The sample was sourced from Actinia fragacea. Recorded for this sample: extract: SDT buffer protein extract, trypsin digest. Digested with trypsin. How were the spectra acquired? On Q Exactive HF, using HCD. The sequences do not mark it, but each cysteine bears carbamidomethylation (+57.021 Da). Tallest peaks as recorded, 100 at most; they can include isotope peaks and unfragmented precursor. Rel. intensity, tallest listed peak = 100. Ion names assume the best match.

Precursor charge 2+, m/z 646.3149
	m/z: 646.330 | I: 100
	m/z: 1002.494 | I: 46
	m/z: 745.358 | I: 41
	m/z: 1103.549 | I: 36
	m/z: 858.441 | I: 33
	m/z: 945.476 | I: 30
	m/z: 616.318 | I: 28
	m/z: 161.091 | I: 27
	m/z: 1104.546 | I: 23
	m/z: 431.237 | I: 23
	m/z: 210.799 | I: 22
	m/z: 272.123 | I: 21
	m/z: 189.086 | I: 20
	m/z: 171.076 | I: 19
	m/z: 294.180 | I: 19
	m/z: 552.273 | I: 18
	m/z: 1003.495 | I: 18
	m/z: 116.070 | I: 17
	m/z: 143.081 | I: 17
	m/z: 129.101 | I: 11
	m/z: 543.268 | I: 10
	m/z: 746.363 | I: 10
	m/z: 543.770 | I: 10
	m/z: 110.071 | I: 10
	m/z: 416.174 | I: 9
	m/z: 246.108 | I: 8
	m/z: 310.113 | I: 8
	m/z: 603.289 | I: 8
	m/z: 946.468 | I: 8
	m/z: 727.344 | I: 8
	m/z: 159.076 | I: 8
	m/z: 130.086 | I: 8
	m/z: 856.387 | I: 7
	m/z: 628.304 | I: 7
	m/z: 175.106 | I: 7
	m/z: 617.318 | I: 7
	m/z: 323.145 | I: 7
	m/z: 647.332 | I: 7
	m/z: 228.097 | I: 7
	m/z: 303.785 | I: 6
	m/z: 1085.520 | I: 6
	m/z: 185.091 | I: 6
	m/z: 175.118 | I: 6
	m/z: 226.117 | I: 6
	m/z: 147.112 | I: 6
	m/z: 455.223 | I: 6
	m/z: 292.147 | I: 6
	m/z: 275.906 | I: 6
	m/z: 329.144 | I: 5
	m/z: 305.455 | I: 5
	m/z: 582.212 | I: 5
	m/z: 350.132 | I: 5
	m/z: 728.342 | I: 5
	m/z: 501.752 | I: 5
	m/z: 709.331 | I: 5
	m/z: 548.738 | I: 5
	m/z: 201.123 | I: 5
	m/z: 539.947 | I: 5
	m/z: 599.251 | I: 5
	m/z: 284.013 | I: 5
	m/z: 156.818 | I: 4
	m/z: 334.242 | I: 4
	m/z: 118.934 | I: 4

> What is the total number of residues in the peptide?
It contains 12 residues.

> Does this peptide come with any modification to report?
Nope.

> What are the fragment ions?
147.112 → y1 +K
294.180 → y2 +F
431.237 → y3 +H
616.318 → y5 +GQ
745.358 → y6 +E
858.441 → y7 +L
945.476 → y8 +S
1002.494 → y9 +G
501.752 → y9++
1103.549 → y10 +T
552.273 → y10++
189.086 → b2 +ST
129.101 → y1-H2O
130.086 → y1-NH3
727.344 → y6-H2O
1085.520 → y10-H2O
543.268 → y10-H2O++
171.076 → b2-H2O
272.123 → b3-H2O
329.144 → b4-H2O
416.174 → b5-H2O
161.091 → a2
159.076 → int. TG
201.123 → int. SL
228.097 → int. TGS-H2O
246.108 → int. TGS
323.145 → int. GQH
110.071 → Imm-H
543.770 → y10-H2O++ iso1
617.318 → y5 iso1
728.342 → y6-H2O iso1
746.363 → y6 iso1
1003.495 → y9 iso1
1104.546 → y10 iso1

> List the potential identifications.
STTGSLEGQHFK (near certain)